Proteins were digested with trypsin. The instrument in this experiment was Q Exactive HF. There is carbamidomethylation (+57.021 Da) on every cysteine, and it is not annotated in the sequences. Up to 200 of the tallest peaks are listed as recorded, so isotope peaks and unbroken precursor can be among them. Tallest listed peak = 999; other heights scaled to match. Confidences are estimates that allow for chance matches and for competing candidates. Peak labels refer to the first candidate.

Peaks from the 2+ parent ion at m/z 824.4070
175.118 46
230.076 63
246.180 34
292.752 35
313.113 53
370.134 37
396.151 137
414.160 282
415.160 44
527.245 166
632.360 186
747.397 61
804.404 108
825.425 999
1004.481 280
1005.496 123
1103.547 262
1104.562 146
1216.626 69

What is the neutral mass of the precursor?
First m/z − 1.00728, then × 2: 1646.799 Da.

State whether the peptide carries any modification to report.
Yes, it bears deamidation on N10.

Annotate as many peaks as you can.
- 230.076: b2
- 246.180: y2
- 313.113: b3-18
- 414.160: b4-18
- 415.160: b4-18+i
- 527.245: b5-18
- 632.360: y5
- 804.404: y7
- 1004.481: y9
- 1103.547: y10
- 1216.626: y11

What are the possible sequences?
DNTTIVAEGN[Deamidated]EKEVK
Confidence: very high

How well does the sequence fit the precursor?
Calculation gives m/z 824.4072, hence an error of -0.3 ppm.